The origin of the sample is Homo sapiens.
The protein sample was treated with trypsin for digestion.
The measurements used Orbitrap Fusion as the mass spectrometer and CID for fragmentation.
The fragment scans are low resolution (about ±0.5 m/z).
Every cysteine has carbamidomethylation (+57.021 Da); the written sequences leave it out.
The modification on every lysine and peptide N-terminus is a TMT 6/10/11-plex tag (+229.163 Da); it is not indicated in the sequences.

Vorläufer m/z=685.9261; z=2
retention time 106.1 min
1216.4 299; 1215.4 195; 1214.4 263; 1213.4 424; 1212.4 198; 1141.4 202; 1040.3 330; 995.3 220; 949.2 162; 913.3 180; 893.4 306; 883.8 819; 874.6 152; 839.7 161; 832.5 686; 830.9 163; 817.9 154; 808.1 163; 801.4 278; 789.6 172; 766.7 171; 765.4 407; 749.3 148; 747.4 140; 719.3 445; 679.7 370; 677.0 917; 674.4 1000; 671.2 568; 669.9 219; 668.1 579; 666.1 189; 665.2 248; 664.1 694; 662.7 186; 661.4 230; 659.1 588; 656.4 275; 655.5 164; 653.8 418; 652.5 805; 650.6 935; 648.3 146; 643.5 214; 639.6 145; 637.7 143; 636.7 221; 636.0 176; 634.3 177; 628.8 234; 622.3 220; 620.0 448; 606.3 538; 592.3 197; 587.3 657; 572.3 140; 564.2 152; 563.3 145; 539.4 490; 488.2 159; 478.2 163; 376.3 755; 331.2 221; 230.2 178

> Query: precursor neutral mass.
That works out to 1369.838 Da: (m/z − 1.00728) × 2.

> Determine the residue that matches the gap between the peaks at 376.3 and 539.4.
Observed difference: 163.1. Matching residue: tyrosine (Y). Residue mass: 163.1.

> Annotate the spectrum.
* 677.0 = parent-H2O^2+
* 652.5 = y3
* 376.3 = y1
* 832.5 = b5
* 606.3 = b3
* 539.4 = y2
* 719.3 = b4
* 765.4 = y4
* 1040.3 = y6
* 893.4 = y5
* 331.2 = b1
* 995.3 = b6
* 634.3 = y3-H2O
* 478.2 = b2

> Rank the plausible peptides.
TFQILYK
Confidence: 0.99
Not ruled out: n/a

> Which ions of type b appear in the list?
b1, b2, b3, b4, b5 and b6.

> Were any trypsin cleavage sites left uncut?
Count: 0.